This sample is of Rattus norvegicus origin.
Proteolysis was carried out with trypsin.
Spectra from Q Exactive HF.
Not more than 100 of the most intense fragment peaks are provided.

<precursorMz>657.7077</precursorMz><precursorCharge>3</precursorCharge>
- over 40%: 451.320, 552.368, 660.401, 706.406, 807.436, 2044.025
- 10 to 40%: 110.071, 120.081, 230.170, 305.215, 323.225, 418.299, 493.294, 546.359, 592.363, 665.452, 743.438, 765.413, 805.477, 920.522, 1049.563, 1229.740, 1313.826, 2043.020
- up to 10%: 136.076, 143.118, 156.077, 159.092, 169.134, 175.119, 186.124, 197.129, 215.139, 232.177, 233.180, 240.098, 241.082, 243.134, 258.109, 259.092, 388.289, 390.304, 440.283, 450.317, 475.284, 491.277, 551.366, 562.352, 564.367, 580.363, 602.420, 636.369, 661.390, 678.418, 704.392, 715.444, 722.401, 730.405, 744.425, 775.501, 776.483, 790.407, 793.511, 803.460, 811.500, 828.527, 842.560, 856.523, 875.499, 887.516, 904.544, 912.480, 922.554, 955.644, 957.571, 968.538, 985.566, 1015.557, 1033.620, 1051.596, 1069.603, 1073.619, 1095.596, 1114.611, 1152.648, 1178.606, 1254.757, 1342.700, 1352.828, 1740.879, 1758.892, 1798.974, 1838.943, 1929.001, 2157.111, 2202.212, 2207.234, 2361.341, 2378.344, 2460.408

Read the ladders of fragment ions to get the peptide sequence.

Precursor record: m/z 657.7077 | charge 3+ | neutral mass 1970.101 Da.

y ladder (C-terminus first), start = water + proton (19.018):
y1 451.320: +432.302 = K(+304.21)
y2 552.368: +101.048 = T
y3 665.452: +113.084 = L/I
y4 793.511: +128.059 = Q
y5 922.554: +129.043 = E
y6 1051.596: +129.042 = E
The gap from the last y ion to the whole peptide (MH+) is 919.51, which corresponds to a gap of unknown composition

In the b series, reading runs from the N-terminus and begins at a proton (1.007):
b1 418.299: +417.292 = L/I with the terminal +304.21
b2 546.359: +128.060 = Q
b3 660.401: +114.042 = N
b4 807.436: +147.035 = M(+15.99)
b5 920.522: +113.086 = L/I
b6 1049.563: +129.041 = E
b7 1178.606: +129.043 = E

The matching sequence is (tmtpro)-LQNM(ox)LEEQLTK(tmtpro), which has a calculated mass of 1970.100 Da. These steps cannot tell L from I.

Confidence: 99%
Annotation:
internal LT-H2O	197.129
internal LT	215.139
internal EQ-H2O	240.098
internal EE-H2O	241.082
internal LE	243.134
internal EQ	258.109
internal EE	259.092
whole tag	305.215
a1+	390.304
b1+	418.299
y1+	451.320
b2+	546.359
y2+	552.368
b3+	660.401
y3+	665.452
b4-CH4SO+	743.438
y4-H2O+	775.501
y4-NH3+	776.483
b4-NH3+	790.407
y4+	793.511
b4+	807.436
b5-CH4SO+	856.523
y5-H2O+	904.544
b5+	920.522
y5+	922.554
b6-CH4SO+	985.566
b6+	1049.563
y6+	1051.596
b7-CH4SO+	1114.611
b7+	1178.606